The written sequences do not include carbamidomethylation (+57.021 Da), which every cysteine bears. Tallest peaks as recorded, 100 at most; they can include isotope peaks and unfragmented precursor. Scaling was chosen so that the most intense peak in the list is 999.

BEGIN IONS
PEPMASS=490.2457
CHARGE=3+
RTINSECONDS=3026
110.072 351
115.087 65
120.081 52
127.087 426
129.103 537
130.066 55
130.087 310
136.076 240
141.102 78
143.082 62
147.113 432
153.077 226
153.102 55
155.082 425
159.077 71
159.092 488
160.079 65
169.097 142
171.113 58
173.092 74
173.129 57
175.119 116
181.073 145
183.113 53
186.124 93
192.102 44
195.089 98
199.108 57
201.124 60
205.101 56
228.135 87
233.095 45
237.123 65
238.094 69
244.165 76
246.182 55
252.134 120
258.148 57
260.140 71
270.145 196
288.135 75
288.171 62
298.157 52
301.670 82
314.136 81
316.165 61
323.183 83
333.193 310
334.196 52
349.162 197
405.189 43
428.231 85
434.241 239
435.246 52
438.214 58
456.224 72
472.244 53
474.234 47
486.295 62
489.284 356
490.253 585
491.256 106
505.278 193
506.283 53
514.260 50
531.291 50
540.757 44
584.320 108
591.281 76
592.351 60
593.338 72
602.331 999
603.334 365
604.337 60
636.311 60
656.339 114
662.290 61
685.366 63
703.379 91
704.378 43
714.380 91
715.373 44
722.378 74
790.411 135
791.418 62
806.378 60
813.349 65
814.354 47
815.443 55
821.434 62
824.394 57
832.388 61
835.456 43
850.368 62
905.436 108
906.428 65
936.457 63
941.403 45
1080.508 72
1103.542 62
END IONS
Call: (carb)-HGKPTDSTPATWK
ID confidence: high
Mods: carbamylation on the N-terminus
Chemical formula: C64H97N19O21
Monoisotopic mass: 1467.7106 Da
Explained intensity: 60%
Cleavages seen: 11 of 12
Protein match: H/ACA ribonucleoprotein complex subunit DKC1 (DKC1, O60832)
Position in protein: 401-413
Protein's organism: Homo sapiens
Order not fixed by the main ion series: P4-T5
Annotated peaks:
147.113,y1
333.193,y2
434.241,y3
505.278,y4
602.331,y5
301.670,y5²⁺
703.379,y6
790.411,y7
905.436,y8
1103.542,y10
181.073,b1
238.094,b2
129.103,y1-H2O
130.087,y1-NH3
316.165,y2-NH3
584.320,y5-H2O
685.366,y6-H2O
349.162,b3-NH3
662.290,b6-NH3
850.368,b8-NH3
153.077,a1
141.102,internal PA-CO
155.082,internal AT-H2O
169.097,internal PA
171.113,internal PT-CO
173.092,internal AT
186.124,internal GK
199.108,internal PT
252.134,internal TPA-H2O
260.140,internal TW-CO
270.145,internal TPA
288.135,internal TW
314.136,internal PTD
456.224,internal PATW
110.072,immonium H
159.092,immonium W
334.196,y2 13C
435.246,y3 13C
506.283,y4 13C
603.334,y5 13C
604.337,y5 13C2
704.378,y6 13C
791.418,y7 13C

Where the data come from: Organism: Homo sapiens. Recorded for this sample: strain: HEK293T; material: cells; method: Q Exactive, data-dependent MS/MS. Protein cleavage by trypsin. Fragmentation was carried out by HCD.